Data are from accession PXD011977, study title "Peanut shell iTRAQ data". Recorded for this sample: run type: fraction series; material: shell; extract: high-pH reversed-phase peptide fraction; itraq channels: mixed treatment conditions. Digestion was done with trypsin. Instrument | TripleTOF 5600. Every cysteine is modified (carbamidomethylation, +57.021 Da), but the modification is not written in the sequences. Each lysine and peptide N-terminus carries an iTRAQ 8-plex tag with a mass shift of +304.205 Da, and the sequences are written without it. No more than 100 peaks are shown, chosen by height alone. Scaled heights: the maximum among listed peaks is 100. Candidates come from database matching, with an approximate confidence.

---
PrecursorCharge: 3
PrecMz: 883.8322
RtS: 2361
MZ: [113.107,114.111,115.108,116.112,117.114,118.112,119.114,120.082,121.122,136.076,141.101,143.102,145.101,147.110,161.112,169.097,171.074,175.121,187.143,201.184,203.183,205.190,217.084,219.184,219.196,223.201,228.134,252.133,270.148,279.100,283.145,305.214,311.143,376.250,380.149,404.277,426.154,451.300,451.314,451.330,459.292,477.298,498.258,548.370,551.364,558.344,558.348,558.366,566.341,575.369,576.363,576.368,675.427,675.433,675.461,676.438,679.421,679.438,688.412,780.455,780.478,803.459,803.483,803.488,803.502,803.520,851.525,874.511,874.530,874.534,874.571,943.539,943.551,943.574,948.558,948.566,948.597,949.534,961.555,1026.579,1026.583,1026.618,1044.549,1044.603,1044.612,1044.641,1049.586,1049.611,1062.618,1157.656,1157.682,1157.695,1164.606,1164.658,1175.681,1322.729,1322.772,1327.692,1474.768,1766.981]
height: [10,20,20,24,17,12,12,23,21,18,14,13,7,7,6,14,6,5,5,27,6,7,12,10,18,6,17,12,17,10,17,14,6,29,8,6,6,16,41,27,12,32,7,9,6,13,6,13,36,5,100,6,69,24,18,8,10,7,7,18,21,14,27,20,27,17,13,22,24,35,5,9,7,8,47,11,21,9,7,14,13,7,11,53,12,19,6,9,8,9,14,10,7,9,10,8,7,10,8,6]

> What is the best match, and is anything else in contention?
{"ATVVQASTIFYDTPATLDK": 0.99}

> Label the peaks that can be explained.
451.314: y1, 566.341: y2, 679.421: y3, 780.478: y4, 851.525: y5, 948.566: y6, 1049.611: y7, 1164.658: y8, 1327.692: y9, 1474.768: y10, 376.250: b1, 477.298: b2, 576.368: b3, 675.433: b4, 803.488: b5, 874.530: b6, 961.555: b7, 1062.618: b8, 1175.681: b9, 1322.772: b10, 459.292: b2-H2O, 558.348: b3-H2O, 943.551: b7-H2O, 1044.603: b8-H2O, 1157.682: b9-H2O, 548.370: a3, 498.258: int(PATLD), 136.076: imm(Y), 305.214: cleaved tag, 113.107: tag reporter, 114.111: tag reporter, 115.108: tag reporter, 116.112: tag reporter, 117.114: tag reporter, 118.112: tag reporter, 119.114: tag reporter, 121.122: tag reporter, 676.438: b4 M+1

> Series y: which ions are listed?
y1, y2, y3, y4, y5, y6, y7, y8, y9 and y10.

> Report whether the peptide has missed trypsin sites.
None present.

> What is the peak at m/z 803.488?
m/z 803.488: b5, the first 5 residues (ATVVQ), charge 1+.

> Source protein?
3-cyanoalanine hydratase (Ahy_B03g066445, A0A445A437), residues 33 to 51; it is shared, with other genes numbering 1.